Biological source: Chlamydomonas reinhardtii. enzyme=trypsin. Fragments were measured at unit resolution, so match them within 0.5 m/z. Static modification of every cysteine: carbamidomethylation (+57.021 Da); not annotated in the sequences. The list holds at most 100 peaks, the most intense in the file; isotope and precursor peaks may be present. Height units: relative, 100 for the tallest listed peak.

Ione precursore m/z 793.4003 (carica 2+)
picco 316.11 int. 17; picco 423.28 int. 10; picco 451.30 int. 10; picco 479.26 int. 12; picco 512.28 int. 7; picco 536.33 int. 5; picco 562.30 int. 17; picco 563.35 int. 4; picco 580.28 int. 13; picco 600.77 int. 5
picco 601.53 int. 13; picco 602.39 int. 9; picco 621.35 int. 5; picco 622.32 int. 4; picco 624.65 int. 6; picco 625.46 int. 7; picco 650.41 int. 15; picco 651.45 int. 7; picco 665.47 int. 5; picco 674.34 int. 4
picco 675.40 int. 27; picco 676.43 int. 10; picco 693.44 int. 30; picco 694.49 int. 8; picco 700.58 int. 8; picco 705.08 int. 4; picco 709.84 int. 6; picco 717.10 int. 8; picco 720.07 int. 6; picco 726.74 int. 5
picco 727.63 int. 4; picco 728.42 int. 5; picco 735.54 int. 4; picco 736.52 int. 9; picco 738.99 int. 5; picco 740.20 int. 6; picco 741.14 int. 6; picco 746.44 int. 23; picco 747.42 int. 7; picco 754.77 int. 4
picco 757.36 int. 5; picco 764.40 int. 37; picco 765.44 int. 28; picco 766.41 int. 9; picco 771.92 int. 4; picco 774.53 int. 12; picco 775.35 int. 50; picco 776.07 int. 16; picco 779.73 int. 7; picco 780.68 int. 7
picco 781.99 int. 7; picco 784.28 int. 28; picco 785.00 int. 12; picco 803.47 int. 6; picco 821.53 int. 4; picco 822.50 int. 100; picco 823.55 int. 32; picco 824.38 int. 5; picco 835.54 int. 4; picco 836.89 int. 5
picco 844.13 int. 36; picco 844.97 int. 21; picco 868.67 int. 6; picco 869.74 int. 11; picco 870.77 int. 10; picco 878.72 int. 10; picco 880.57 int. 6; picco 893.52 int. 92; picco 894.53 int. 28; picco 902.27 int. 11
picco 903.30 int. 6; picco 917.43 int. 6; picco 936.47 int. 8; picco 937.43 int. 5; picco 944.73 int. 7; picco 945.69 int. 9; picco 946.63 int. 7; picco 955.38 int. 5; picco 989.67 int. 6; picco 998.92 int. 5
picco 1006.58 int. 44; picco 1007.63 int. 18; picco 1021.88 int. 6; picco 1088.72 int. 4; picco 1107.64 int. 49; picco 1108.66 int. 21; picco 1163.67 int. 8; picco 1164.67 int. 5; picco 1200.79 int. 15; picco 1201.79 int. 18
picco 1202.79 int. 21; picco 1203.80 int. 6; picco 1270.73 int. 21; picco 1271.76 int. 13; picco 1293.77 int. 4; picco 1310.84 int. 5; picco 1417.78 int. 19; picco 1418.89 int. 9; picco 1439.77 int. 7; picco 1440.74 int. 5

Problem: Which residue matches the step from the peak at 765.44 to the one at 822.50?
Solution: The gap equals 57.06 and corresponds to glycine (G), which has a residue mass of 57.02.

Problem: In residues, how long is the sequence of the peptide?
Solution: It has 14 residues.

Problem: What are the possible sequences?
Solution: PAFYTLAGDNLFEK
Conf.: secure
Not ruled out: -

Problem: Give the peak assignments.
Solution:
y7 822.50
y8 893.52
y10 1107.64
y9 1006.58
b7 764.40
y7 isotope 823.55
b6 693.44
y8 isotope 894.53
y6 765.44
parent-18^2 784.28
b6-18 675.40
b7-18 746.44
y10 isotope 1108.66
y11 1270.73
y12 1417.78
y9 isotope 1007.63
b5-18 562.30
b3 316.11
y5 650.41
b5 580.28
y11 isotope 1271.76
b4 479.26
a4 451.30
b6-18 isotope 676.43
y3 423.28
y6 isotope 766.41
y12 isotope 1418.89
b6 isotope 694.49
b11 1163.67
b9 936.47
b13 1439.77
y5 isotope 651.45
b8-18 803.47
b13 isotope 1440.74
a6 665.47
b12 1310.84
y4 536.33
b11 isotope 1164.67
b9 isotope 937.43
b8 821.53
b12-17 1293.77

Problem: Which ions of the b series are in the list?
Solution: b3, b4, b5, b6, b7, b8, b9, b11, b12 and b13.

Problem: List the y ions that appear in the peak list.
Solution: y3, y4, y5, y6, y7, y8, y9, y10, y11 and y12.